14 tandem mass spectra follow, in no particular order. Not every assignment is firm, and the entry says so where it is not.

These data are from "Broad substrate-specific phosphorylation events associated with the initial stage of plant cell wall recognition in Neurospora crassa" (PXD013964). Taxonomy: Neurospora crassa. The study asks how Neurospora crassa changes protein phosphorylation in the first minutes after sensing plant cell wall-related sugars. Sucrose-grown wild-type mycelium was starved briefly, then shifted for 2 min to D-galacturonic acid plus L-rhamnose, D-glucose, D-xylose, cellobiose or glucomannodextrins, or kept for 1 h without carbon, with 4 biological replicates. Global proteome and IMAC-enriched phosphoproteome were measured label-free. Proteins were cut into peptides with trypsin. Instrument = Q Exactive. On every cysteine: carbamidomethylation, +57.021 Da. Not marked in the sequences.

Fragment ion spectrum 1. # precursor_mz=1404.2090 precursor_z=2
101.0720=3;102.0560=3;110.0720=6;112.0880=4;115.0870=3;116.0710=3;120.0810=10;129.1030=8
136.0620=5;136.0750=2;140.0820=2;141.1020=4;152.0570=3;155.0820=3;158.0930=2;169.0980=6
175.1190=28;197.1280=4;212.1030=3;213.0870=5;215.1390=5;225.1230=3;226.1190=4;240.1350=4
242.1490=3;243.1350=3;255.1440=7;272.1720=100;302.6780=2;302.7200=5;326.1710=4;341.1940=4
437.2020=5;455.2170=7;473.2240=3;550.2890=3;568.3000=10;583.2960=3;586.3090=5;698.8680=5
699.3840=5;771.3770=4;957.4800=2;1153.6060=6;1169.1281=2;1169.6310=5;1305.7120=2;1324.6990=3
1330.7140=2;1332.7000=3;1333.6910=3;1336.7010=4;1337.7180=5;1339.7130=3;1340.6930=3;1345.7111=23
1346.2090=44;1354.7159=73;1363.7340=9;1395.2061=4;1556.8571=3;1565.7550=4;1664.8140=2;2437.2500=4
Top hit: unidentified

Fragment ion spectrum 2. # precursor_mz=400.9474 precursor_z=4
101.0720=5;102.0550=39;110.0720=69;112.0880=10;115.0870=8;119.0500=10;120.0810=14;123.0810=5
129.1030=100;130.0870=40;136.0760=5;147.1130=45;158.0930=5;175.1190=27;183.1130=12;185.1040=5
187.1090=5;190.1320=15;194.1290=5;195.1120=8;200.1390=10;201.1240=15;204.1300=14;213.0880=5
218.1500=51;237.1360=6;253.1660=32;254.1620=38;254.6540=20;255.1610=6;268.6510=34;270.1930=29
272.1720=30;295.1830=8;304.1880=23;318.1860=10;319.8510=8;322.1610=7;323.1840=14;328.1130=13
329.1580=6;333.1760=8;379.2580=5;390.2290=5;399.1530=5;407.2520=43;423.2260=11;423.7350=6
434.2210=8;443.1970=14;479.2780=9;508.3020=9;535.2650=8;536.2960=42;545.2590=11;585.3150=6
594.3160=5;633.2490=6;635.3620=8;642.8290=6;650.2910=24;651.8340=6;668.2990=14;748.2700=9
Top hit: unassigned

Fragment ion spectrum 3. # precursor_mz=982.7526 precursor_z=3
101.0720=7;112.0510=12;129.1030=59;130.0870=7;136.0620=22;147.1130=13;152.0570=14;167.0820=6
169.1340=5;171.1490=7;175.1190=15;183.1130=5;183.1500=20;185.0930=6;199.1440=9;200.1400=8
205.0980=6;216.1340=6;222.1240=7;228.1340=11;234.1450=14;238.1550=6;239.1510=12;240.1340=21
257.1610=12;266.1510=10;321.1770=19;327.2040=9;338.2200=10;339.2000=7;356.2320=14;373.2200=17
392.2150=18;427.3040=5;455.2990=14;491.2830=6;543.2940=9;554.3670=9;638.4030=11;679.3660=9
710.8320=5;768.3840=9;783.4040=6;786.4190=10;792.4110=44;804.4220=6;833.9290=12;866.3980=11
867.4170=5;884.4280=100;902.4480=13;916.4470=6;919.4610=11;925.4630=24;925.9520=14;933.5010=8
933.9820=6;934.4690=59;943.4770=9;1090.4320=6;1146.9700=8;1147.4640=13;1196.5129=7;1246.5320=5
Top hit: unidentified

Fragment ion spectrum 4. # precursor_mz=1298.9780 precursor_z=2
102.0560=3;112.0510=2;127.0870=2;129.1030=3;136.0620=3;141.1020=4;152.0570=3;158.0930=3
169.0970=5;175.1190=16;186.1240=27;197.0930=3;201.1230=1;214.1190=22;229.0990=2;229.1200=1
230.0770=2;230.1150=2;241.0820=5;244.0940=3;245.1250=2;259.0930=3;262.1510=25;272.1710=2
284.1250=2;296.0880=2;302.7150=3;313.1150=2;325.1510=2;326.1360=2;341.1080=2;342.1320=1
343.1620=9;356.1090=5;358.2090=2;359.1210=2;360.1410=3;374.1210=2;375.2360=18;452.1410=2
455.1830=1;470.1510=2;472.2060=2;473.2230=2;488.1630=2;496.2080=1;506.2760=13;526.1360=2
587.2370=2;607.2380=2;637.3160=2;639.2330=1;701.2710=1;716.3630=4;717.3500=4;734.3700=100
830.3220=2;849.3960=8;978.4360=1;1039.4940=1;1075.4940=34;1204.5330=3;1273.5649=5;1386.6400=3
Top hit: no confident match

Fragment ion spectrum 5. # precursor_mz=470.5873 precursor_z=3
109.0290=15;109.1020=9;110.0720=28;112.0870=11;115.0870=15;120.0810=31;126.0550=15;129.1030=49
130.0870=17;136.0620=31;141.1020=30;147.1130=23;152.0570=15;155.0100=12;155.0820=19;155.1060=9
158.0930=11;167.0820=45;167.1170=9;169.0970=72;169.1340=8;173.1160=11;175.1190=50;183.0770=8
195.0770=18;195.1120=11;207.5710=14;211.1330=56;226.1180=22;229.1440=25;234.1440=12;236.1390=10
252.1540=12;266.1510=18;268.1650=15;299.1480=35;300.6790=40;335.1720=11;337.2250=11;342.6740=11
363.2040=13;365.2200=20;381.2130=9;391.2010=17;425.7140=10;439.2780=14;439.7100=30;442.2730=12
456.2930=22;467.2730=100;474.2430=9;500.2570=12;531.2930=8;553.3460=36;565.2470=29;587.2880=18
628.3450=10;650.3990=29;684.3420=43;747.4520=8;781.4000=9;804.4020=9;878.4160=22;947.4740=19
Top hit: KQGPKDQVPAEGR
Match confidence: very low
Identified fragments:
m/z 112.0870: imm. R-NH3
m/z 120.0810: b_2-H2O^2
m/z 158.0930: y_1-NH3
m/z 175.1190: y_1
m/z 500.2570: y_9^2
m/z 628.3450: y_6

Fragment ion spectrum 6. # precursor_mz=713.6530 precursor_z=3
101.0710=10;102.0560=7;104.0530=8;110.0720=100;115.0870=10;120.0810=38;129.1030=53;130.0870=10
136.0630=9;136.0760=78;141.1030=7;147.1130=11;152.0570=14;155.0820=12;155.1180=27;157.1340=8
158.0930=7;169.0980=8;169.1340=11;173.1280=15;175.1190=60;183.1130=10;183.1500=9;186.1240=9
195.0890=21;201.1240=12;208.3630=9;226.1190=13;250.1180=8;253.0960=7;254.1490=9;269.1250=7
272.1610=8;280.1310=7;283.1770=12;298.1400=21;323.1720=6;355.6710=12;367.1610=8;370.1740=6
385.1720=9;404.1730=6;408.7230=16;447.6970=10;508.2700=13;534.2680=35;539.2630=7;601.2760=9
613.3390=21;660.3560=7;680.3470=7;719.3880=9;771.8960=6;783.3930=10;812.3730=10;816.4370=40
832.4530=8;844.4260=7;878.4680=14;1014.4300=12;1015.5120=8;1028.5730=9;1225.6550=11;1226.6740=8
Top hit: unassigned

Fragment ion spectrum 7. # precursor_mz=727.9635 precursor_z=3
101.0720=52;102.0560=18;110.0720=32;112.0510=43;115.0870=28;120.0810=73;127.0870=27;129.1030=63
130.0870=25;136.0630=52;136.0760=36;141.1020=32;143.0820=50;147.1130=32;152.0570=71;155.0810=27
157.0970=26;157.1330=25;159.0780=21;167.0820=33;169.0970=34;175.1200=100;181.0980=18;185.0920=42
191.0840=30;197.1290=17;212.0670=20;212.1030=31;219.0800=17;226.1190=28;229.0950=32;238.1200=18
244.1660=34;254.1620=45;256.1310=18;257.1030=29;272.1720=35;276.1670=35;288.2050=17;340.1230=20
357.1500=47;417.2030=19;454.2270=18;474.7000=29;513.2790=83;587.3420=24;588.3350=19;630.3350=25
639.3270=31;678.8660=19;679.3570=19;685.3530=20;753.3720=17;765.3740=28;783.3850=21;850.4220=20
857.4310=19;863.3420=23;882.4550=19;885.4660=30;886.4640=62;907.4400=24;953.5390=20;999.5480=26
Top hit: no reliable match

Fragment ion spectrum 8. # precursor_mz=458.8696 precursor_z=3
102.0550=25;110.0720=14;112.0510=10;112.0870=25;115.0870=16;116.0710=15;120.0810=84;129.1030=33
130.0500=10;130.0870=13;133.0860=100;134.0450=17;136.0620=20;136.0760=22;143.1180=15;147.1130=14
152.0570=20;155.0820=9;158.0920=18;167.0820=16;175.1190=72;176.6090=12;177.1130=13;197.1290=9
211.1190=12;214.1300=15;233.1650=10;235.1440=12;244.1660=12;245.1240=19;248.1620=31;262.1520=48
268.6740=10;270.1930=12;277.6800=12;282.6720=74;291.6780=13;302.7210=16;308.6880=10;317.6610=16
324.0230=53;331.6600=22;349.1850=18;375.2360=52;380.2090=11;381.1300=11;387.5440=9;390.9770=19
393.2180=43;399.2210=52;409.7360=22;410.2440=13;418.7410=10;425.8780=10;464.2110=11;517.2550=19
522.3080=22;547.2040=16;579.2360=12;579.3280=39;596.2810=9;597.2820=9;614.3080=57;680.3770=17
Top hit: no reliable match

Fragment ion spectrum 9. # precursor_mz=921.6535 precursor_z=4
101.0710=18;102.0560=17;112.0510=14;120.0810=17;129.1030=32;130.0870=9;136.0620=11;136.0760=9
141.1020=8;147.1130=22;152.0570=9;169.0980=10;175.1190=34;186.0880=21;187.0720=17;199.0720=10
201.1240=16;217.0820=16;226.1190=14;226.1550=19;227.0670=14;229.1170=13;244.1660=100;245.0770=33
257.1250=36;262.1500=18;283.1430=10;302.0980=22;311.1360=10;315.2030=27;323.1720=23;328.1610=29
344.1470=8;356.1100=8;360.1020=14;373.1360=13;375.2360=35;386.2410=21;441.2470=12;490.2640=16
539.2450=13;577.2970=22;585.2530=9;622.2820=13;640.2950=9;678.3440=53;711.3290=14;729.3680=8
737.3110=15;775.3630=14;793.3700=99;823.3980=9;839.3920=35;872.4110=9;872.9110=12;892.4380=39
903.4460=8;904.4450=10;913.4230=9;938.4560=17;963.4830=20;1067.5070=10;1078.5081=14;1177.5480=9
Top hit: unknown

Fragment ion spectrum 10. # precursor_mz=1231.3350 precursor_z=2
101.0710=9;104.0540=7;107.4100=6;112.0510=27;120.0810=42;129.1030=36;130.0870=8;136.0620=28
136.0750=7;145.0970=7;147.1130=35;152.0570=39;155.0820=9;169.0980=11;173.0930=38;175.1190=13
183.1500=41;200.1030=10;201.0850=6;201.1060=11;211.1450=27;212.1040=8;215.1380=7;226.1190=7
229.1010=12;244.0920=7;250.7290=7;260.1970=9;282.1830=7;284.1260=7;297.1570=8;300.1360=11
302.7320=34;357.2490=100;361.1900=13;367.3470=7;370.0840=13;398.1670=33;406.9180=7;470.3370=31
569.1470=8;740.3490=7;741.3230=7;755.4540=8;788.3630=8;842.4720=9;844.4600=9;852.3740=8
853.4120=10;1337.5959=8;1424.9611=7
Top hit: none found

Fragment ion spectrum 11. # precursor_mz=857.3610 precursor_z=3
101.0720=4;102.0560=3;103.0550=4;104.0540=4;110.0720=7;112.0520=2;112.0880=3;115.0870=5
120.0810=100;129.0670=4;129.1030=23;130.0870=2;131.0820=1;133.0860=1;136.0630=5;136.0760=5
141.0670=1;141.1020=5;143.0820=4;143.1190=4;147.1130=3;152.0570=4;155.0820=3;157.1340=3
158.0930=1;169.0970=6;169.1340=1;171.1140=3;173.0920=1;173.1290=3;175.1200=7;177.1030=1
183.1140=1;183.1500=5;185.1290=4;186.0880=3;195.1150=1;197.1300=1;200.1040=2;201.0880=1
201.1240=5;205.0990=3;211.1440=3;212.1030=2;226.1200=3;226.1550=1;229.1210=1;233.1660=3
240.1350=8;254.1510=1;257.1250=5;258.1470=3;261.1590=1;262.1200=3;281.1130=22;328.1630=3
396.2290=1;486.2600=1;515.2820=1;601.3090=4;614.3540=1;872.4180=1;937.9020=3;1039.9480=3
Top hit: unknown

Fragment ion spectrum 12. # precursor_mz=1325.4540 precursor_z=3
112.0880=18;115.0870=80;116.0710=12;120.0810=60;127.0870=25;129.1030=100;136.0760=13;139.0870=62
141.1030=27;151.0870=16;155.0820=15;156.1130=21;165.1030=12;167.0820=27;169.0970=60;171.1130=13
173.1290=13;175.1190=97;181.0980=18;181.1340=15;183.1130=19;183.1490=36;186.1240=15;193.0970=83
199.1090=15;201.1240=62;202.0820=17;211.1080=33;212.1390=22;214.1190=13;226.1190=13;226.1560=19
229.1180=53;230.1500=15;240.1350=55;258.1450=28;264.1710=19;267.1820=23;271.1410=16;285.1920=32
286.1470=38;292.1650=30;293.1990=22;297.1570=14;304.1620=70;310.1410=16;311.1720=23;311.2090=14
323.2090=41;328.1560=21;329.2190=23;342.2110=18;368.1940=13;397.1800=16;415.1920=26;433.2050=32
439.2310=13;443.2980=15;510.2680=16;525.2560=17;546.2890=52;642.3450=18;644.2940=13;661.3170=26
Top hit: not identified

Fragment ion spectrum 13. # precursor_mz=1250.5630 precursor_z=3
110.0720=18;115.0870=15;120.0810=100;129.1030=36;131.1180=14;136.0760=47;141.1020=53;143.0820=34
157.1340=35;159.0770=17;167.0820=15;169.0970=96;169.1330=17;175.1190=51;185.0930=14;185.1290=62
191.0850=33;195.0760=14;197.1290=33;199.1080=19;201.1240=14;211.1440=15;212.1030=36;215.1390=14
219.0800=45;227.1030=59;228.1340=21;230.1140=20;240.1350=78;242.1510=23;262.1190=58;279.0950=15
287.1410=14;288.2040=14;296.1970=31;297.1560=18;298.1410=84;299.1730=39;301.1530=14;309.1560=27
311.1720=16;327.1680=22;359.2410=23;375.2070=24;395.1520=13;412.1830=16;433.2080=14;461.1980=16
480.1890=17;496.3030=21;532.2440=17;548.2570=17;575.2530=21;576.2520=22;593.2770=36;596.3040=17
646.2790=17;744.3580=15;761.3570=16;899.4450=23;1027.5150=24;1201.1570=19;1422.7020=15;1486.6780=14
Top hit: not identified

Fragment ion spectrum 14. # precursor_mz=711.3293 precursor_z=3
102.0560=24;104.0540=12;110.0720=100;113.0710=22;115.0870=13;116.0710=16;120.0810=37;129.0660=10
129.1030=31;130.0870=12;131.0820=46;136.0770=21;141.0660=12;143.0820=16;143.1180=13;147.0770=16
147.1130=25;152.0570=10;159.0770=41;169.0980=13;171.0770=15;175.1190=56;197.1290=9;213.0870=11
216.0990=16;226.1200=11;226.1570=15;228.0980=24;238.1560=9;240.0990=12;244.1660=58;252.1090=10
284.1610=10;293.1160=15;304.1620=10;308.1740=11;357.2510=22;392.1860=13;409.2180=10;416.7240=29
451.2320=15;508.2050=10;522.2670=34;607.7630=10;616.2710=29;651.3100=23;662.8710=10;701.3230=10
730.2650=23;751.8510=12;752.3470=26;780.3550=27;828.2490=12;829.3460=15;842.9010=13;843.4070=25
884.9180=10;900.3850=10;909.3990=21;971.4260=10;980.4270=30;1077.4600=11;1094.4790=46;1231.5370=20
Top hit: no confident match